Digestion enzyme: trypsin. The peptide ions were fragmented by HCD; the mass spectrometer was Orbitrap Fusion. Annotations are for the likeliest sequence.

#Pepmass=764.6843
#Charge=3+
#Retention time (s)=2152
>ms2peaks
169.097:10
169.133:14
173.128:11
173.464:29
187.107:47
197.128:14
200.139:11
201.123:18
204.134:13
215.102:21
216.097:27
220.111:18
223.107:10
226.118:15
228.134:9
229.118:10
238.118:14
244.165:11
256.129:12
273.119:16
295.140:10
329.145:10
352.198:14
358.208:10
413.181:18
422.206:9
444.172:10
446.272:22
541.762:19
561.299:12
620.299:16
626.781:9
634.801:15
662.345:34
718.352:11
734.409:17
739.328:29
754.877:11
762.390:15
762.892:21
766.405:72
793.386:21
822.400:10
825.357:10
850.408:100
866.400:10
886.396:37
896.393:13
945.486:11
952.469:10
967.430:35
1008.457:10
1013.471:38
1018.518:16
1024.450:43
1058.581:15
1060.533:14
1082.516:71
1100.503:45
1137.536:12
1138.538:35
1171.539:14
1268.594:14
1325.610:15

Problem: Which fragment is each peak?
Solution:
y4 446.272
y5 561.299
y6 662.345
y7 793.386
y8 850.408
y9 1013.471
y10 1100.503
y11 1171.539
y12 1268.594
y12 2+ 634.801
y13 1325.610
b3 352.198
b7 825.357
b7 2+ 413.181
b8 896.393
b9 967.430
b10 1024.450
b2-H2O 197.128
int. AGP 226.118
int. PAS-H2O 238.118
int. PAS 256.129

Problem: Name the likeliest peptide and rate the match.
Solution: TLHPDNM(ox)AAGPASYGMTDTLGR, probability 99%

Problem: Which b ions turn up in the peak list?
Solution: b3, b7, b8, b9 and b10.

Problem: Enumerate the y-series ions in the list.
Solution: y4, y5, y6, y7, y8, y9, y10, y11, y12 and y13.

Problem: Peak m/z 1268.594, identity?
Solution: Ion y12 is the peak at m/z 1268.594: the last 12 residues (PASYGMTDTLGR), charge 1+.